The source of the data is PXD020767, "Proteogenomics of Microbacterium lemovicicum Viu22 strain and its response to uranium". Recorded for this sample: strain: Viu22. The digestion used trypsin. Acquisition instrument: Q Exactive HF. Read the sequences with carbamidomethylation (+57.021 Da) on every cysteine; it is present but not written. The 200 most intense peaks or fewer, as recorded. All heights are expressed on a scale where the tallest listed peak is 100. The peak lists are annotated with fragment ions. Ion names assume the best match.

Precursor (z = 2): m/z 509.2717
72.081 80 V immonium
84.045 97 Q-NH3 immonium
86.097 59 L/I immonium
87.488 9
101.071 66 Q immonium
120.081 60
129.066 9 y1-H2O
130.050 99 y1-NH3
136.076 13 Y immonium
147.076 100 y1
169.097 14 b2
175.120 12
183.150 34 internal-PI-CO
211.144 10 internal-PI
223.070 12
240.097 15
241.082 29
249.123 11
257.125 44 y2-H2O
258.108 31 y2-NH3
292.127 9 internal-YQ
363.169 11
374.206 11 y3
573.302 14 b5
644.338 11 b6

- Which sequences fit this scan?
  APIYQAVQQ, 99%

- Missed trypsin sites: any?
  Missed cleavages: none.

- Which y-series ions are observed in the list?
  y1 and y3.